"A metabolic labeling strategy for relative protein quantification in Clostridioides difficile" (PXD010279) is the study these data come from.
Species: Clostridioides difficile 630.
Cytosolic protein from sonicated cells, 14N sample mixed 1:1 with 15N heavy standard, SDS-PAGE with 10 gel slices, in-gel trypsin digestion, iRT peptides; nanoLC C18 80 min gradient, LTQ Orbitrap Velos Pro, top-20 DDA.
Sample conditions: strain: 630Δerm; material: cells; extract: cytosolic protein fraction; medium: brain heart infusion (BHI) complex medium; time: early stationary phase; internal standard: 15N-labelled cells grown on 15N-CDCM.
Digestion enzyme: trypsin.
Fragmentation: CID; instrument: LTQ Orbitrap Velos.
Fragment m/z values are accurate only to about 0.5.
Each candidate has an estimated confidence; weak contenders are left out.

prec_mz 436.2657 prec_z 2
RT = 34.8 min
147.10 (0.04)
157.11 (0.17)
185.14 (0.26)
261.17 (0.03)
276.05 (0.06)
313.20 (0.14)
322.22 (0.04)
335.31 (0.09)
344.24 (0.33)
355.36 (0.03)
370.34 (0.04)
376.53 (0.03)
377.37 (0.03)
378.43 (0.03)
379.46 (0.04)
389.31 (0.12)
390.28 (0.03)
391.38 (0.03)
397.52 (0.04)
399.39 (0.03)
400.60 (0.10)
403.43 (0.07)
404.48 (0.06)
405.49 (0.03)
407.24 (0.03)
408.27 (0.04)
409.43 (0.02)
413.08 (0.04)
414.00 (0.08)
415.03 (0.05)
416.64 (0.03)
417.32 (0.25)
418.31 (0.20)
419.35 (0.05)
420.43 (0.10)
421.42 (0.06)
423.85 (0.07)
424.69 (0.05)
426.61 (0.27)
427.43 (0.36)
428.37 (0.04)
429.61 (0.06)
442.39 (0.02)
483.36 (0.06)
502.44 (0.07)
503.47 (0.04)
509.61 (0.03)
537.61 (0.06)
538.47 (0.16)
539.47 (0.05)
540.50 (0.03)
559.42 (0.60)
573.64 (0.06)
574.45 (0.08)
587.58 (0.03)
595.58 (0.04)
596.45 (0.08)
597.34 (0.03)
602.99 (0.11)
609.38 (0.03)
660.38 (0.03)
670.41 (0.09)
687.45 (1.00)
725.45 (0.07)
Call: ALQGIIEK
Match probability: 0.99
Modified residues: none; Precursor error: -0.7 ppm; Intensity explained: 56%; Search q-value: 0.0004; From protein: Ribonuclease R (rnr, Q185A2); Neutral mass: 870.517 Da; Order not fixed by the main ion series: A1-L2
Peaks accounted for: 147.10 y1, 157.11 a2, 185.14 b2, 313.20 b3, 335.31 y6-H2O^2, 344.24 y6^2, 370.34 b4, 389.31 y3, 390.28 y3 iso1, 427.43 precursor-H2O^2, 483.36 b5, 502.44 y4, 559.42 y5, 596.45 b6, 597.34 b6 iso1, 670.41 y6-NH3, 687.45 y6, 725.45 b7